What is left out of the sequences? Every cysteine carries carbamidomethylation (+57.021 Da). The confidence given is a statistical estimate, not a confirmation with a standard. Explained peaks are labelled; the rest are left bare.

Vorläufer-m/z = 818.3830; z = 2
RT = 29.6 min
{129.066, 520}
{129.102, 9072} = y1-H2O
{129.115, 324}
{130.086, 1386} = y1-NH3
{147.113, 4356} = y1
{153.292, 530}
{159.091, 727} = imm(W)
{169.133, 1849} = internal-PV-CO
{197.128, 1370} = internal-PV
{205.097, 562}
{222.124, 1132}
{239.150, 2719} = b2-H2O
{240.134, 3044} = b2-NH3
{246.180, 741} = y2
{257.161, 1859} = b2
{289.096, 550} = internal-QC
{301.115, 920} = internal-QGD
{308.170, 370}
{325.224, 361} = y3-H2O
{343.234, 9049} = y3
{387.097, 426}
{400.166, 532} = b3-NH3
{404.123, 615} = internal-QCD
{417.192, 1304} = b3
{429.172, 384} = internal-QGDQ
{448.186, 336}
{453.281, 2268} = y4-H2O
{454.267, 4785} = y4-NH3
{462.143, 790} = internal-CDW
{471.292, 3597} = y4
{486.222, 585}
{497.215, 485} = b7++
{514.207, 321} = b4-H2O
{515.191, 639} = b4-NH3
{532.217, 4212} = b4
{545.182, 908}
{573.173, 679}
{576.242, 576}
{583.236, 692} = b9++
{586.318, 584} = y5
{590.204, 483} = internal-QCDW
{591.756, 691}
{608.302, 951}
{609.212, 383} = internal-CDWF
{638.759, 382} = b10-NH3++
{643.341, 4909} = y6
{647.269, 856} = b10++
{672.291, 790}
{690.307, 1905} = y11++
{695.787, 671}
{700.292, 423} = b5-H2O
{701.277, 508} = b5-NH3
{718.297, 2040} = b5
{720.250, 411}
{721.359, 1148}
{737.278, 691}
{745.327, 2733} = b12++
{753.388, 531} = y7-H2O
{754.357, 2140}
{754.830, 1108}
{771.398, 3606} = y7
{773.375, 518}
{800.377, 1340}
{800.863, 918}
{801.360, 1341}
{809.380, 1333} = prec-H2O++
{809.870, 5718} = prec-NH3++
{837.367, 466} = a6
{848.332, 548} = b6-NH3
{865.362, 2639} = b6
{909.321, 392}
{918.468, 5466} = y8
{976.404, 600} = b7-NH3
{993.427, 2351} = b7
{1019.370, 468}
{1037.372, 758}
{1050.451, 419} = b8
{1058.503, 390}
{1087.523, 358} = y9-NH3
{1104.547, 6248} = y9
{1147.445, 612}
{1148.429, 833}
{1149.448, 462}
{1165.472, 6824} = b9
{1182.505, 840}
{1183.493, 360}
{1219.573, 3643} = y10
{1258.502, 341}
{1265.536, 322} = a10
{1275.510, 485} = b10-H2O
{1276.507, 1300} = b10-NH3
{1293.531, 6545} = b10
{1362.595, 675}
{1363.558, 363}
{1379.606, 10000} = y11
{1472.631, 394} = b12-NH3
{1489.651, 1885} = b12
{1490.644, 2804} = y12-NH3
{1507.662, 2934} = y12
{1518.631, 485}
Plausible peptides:
  KQCDWFQGDQPVK	99%
PTMs: only the fixed ones; Elemental formula: C72H106N20O22S; Calculated monoisotopic mass: 1634.7511 Da; Error: +0.2 ppm; Explained intensity: 84%; Cleavages seen: 12 of 12; Neutral mass: 1634.751 Da

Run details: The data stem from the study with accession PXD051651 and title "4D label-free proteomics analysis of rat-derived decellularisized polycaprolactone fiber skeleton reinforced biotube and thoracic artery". Sample: Rattus norvegicus. The sample: material: decellularized polycaprolactone fiber reinforced biotube. The peptides result from digestion with trypsin. Spectra were acquired by HCD fragmentation; the instrument was Orbitrap Fusion.